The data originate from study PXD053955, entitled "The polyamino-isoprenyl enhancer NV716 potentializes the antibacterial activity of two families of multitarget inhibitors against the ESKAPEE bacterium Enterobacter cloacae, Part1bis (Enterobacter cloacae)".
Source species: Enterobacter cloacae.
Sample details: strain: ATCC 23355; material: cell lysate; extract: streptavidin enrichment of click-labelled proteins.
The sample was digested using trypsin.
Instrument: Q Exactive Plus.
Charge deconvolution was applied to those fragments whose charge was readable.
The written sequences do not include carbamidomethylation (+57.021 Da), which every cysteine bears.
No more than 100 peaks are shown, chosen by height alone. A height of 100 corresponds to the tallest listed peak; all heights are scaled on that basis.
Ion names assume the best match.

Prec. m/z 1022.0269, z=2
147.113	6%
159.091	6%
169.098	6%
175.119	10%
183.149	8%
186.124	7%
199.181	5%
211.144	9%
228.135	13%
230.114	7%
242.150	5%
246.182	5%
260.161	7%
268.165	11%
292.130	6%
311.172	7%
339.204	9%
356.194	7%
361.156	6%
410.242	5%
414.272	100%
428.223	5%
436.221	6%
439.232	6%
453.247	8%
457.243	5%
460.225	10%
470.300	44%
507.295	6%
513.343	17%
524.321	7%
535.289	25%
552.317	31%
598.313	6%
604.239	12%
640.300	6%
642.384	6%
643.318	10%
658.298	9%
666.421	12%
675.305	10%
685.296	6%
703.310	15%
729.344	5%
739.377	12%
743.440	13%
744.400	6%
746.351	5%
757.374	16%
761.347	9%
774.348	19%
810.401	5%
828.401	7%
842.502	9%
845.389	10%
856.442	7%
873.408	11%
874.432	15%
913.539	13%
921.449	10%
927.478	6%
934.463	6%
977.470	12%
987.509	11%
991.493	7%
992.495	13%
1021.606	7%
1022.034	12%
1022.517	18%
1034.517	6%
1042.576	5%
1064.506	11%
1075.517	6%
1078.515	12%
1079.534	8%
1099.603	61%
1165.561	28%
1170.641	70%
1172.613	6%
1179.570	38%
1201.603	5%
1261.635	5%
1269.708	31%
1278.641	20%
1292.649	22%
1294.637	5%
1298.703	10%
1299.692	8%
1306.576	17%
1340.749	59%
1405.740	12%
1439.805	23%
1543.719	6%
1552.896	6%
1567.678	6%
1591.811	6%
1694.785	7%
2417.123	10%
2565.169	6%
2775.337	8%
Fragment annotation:
| m/z | ion |
|---|---|
| 147.113 | y1+ +K |
| 246.182 | y2+ +V |
| 414.272 | y4+ +PA |
| 513.343 | y5+ +V |
| 642.384 | y6+ +E |
| 842.502 | y8+ +VT |
| 913.539 | y9+ +A |
| 1042.576 | y10+ +E |
| 1099.603 | y11+ +G |
| 1170.641 | y12+ +A |
| 1269.708 | y13+ +V |
| 1340.749 | y14+ +A |
| 1439.805 | y15+ +V |
| 1552.896 | y16+ +L |
| 604.239 | b6+ |
| 703.310 | b7+ +V |
| 774.348 | b8+ +A |
| 873.408 | b9+ +V |
| 685.296 | b7-H2O+ |
| 746.351 | a8+ |
| 1022.034 | p++ |
| 228.135 | internal-VAG |
| 242.150 | internal-AVA |
| 268.165 | internal-VPA |
| 361.156 | internal-SCL |
| 460.225 | internal-SCLV |
Top candidate: GADSCLVAVAGEAVTEVPAVK
Match confidence: very strong, 99%
Mods: only the fixed ones
Formula: C87H147N23O31S
Theoretical neutral mass: 2042.0354 Da
Explained intensity: 42%
Cleavages seen: 14 of 20
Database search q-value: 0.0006
Species: Enterobacter cloacae
Residues the ladder does not order: G1-C5, V14-T15, P18-A19